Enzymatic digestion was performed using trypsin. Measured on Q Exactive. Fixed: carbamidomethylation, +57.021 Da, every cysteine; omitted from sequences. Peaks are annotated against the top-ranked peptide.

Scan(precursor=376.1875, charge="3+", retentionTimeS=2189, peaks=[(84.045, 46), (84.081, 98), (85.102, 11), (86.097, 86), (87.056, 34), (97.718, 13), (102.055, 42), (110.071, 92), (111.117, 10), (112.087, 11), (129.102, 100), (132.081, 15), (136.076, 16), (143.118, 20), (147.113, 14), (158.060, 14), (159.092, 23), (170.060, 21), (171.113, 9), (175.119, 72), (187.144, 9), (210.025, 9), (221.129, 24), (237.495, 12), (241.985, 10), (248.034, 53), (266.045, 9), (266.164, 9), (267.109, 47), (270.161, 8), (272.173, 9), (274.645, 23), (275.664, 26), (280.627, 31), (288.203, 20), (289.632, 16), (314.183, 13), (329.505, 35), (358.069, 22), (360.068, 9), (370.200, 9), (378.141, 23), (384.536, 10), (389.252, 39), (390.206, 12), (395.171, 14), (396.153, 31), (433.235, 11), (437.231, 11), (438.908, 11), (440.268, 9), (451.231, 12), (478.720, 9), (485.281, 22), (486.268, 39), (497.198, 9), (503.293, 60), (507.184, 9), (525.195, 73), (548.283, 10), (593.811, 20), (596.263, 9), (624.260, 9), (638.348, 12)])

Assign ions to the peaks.
* 175.12 = y1
* 288.20 = y2
* 389.25 = y3
* 503.29 = y4
* 267.11 = b2
* 396.15 = b3
* 525.20 = b4
* 624.26 = b5
* 485.28 = y4-H2O
* 486.27 = y4-NH3
* 378.14 = b3-H2O
* 507.18 = b4-H2O
* 497.20 = a4
* 596.26 = a5
* 84.05 = E-H2O immonium
* 86.10 = L/I immonium
* 87.06 = N immonium
* 102.06 = E immonium
* 110.07 = H immonium
* 112.09 = R-NH3 immonium

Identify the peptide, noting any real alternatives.
* HEEEVNTLR: very strong

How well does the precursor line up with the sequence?
Calculated m/z: 376.1878; error: -0.7 ppm.

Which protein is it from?
Keratin, type I cuticular Ha4 (KRT34, O76011, Homo sapiens), residues 194 to 202; it is shared, with other genes numbering 3.